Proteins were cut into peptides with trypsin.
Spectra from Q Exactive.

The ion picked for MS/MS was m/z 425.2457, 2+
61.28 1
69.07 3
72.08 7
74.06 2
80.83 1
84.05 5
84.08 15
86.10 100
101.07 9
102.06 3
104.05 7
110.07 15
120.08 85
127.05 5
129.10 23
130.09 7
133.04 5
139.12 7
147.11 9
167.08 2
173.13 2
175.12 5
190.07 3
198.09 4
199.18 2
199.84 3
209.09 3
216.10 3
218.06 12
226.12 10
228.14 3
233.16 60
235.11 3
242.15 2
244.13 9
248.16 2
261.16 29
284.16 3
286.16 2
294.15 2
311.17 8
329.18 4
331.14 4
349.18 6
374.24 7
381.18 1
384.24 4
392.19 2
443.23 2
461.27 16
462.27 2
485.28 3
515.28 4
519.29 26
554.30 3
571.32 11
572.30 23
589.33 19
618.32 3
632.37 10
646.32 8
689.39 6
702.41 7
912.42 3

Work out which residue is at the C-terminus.
K, that is, lysine.

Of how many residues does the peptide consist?
It has 7 residues.

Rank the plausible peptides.
FIQSINK, 99%

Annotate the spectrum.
{"84.05": "Imm-Q-NH3", "84.08": "Imm-K-NH3", "86.10": "Imm-L/I", "101.07": "Imm-Q", "120.08": "Imm-F", "129.10": "y1-H2O", "130.09": "y1-NH3", "147.11": "y1", "198.09": "int QS-H2O", "216.10": "int QS", "228.14": "int IN", "233.16": "a2", "242.15": "int IQ", "244.13": "y2-NH3", "261.16": "b2", "286.16": "y5-H2O++", "311.17": "int IQS-H2O", "329.18": "int IQS", "374.24": "y3", "443.23": "int QSIN", "461.27": "y4", "571.32": "b5-H2O", "572.30": "b5-NH3", "589.33": "b5", "702.41": "y6"}

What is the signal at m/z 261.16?
m/z 261.16 corresponds to b2, i.e. the first 2 residues (FI), charge 1+.